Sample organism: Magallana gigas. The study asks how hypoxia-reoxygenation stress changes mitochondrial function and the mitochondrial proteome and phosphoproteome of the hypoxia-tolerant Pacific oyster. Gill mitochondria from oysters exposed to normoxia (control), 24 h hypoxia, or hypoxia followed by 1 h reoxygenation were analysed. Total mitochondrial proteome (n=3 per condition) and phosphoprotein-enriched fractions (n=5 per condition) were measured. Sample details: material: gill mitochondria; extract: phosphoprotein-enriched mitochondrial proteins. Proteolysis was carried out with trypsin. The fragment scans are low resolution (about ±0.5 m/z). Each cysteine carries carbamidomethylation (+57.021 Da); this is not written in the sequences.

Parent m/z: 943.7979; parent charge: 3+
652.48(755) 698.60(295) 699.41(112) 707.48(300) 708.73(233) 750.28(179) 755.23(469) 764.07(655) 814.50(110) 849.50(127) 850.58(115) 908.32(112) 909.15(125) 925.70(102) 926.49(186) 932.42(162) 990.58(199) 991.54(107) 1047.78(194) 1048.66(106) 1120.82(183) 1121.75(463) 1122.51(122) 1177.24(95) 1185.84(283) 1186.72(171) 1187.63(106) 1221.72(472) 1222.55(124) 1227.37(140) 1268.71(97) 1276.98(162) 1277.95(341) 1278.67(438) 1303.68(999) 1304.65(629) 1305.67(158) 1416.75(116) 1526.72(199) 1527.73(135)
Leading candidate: QLTFHEIADETQLPNNEVEMLVMK
Assignment confidence: 90%
Mods: none; Matched intensity: 49%; Precursor neutral mass: 2828.372 Da; Residues the ladder does not order: Q1-Q12, P14-N16, E19-L21, M23-K24
Explained peaks:
652.48 y11++
698.60 b12-H2O++
707.48 b12++
750.28 y6
764.07 b13++
814.50 y14-H2O++
849.50 y7
926.49 b16++
1227.37 b21++
1276.98 b22++
1303.68 y11
1304.65 y11 isotope
1416.75 y12
1526.72 b13
1527.73 b13 isotope